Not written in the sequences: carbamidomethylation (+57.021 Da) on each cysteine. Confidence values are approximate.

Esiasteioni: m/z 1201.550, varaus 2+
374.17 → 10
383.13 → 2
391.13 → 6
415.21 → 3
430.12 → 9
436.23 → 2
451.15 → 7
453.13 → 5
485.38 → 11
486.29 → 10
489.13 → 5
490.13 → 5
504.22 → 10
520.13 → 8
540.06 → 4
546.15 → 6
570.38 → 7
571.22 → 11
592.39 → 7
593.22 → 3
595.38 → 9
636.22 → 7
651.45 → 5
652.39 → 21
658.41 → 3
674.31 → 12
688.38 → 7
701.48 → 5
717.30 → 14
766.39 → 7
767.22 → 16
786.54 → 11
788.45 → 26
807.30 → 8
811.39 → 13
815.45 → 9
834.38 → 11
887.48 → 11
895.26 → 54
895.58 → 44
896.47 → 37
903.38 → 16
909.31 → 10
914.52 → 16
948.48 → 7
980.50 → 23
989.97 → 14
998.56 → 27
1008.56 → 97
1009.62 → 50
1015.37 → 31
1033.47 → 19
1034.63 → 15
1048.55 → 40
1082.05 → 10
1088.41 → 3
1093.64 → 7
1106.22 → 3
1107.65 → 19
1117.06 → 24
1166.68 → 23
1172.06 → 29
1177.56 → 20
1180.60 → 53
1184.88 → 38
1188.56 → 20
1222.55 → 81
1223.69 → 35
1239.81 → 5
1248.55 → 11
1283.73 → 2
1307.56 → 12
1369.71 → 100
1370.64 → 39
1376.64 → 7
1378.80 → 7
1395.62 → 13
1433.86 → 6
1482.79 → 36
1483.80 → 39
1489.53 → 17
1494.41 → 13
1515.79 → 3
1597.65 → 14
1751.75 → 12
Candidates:
- SLETMDENLFDVIEDFIDEK - 99%
Modifications: none; Chemical formula: C105H160N22O40S; Organism: Acidithiobacillus caldus; Neutral mass: 2401.085 Da
Peak labels: y3-NH3 374.17; y3 391.13; y4 504.22; y5 651.45; y6 766.39; b7-H2O 788.45; y7 895.26; b8-NH3 903.38; y8 1008.56; y8 M+1 1009.62; b9 1033.47; b9 M+1 1034.63; y9 1107.65; b10 1180.60; y10 1222.55; y10 M+1 1223.69; y11 1369.71; y11 M+1 1370.64; b12-H2O 1376.64; y12 1482.79; y12 M+1 1483.80; b15 1751.75

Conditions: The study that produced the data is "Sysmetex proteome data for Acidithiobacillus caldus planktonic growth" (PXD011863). The biological source of the sample is Acidithiobacillus caldus. The sample: material: planktonic cells. Peptides were generated by digestion with trypsin. Analysis was carried out on LTQ Orbitrap Elite. MS2 resolution: low (0.5 m/z tolerance).